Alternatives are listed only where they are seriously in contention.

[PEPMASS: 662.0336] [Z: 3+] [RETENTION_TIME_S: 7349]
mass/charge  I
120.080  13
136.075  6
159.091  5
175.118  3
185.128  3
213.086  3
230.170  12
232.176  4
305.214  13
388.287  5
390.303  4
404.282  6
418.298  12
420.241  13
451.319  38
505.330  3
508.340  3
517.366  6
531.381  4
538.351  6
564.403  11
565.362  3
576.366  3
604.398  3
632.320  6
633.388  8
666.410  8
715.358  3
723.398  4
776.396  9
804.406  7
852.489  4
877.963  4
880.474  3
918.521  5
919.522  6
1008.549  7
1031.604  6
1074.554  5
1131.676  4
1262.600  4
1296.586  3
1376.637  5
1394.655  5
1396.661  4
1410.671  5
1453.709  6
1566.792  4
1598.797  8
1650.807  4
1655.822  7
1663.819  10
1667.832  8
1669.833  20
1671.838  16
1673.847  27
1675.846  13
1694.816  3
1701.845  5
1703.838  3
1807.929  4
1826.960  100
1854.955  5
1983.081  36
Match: [+304.2071]-LLTFMGMAVENK[+304.2071] and a sodium ion in place of a proton (+21.982 Da), position not fixed by the fragments
Certainty: low
Also possible: none close
Neutral mass: 1983.079 Da
Ion assignments: y1 at 451.319, y2 at 565.362, y7 at 1074.554, y10 at 1453.709, y11 at 1566.792, b1 at 418.298, b2 at 531.381, a1 at 390.303, imm(F) at 120.080, tag ion at 305.214

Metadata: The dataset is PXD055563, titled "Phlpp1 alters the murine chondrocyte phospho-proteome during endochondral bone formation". Species of origin: Mus musculus. The sample: material: chondrocytes; extract: total protein (unenriched); fraction: 05. The digestion used trypsin. Note that the instrument was Orbitrap Fusion Lumos.